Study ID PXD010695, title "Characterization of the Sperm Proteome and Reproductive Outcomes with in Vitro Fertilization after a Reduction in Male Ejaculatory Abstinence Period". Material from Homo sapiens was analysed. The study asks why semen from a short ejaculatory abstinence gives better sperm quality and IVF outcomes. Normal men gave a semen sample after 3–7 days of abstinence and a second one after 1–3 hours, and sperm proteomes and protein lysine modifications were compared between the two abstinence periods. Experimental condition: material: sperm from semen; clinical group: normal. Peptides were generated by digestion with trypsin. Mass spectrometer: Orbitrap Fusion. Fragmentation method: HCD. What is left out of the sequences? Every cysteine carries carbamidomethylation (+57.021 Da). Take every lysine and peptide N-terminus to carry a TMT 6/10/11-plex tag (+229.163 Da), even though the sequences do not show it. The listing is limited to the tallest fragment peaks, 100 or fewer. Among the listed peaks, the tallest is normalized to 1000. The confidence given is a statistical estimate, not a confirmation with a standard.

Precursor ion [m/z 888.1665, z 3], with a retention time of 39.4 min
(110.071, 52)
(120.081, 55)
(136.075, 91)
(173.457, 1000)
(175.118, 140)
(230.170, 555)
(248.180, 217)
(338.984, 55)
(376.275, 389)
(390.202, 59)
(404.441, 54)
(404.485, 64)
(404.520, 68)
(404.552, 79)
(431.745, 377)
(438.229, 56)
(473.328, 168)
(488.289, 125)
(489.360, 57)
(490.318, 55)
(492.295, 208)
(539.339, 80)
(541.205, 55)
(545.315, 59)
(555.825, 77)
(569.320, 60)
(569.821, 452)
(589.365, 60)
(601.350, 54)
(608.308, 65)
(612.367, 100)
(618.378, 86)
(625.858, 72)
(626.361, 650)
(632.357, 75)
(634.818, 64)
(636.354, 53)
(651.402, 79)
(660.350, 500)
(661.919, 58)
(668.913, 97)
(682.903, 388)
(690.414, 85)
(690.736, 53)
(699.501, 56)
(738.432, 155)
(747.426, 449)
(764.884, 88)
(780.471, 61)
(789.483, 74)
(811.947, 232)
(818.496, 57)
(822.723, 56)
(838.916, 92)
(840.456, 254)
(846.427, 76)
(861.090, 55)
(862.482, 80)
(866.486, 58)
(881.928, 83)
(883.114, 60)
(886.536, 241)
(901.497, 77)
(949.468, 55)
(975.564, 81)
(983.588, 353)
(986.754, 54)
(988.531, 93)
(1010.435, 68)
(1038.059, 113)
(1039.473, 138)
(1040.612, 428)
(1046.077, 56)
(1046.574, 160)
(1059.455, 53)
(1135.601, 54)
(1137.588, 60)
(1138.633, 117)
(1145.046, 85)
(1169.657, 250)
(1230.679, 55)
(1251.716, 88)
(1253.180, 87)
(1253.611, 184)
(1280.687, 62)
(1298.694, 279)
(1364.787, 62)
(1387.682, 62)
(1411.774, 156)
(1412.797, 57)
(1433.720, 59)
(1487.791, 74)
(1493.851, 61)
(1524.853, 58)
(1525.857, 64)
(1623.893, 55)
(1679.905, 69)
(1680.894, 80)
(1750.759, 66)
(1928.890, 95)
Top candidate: KCDLYLLEEGPPVTTVLTR
Certainty: 99%
Other possibilities: n/a
Theoretical neutral mass: 2661.4817 Da | Error: -1.5 ppm | Explained intensity: 49% | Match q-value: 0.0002 | Protein's organism: Homo sapiens | Stretches of unproven order: K1-D3, T15-T18
Marked peaks: 626.361 b6 2+; 230.170 cleaved tag; 569.821 b5 2+; 747.426 b8 2+; 1040.612 y10; 682.903 b7 2+; 431.745 b3 2+; 983.588 y9; 1298.694 y12; 840.456 b10 2+; 1169.657 y11; 886.536 y8; 811.947 b9 2+; 492.295 y9 2+; 1411.774 y13; 175.118 y1; 488.289 b4 2+; 1138.633 b5; 136.075 imm Y; 1251.716 b6; 690.414 y6; 975.564 b4; 862.482 b3; 789.483 y7; 1679.905 b10; 1525.857 y14 isotope; 1364.787 b7; 1280.687 y12-H2O; 1493.851 b8; 589.365 y5; 1524.853 y14